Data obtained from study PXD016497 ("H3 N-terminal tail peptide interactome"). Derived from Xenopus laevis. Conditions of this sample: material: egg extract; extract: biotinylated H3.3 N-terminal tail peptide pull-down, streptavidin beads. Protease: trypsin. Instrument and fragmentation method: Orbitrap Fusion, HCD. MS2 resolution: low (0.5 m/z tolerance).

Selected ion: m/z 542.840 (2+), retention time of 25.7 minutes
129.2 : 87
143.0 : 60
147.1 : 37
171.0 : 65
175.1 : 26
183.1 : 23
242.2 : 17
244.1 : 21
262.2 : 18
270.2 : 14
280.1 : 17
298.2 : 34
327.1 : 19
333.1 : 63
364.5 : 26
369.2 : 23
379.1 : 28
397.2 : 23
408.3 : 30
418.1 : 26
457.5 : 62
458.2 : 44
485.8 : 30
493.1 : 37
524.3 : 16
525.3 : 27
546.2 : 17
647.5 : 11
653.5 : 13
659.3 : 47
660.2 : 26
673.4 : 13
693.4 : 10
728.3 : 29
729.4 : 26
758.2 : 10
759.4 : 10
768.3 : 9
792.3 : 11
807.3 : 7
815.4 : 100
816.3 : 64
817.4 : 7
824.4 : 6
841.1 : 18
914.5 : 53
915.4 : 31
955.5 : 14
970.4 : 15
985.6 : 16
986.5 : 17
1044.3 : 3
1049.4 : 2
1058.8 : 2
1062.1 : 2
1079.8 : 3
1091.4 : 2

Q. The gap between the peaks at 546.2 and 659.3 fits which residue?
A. Gap 113.1: leucine or isoleucine (L/I), residue mass 113.1.

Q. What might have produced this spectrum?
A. VAVGVIKGVDK (prob. 0.99)

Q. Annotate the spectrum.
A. 147.1 y1, 262.2 y2, 418.1 y4, 546.2 y5, 659.3 y6, 815.4 y8, 408.3 y8(2+), 914.5 y9, 457.5 y9(2+), 985.6 y10, 493.1 y10(2+), 171.0 b2, 270.2 b3, 327.1 b4, 244.1 y2-H2O, 143.0 a2, 242.2 a3, 660.2 y6+i, 816.3 y8+i, 915.4 y9+i

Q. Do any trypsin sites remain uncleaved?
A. Yes; the enzyme missed 1, after K7.

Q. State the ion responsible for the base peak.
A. Identity of m/z 815.4: y8 - the last 8 residues (GVIKGVDK), charge 1+.

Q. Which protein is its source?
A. Elongation factor 1-alpha, oocyte form (eef1ao, P17507), residues 433 to 443 (shared; other genes: 2).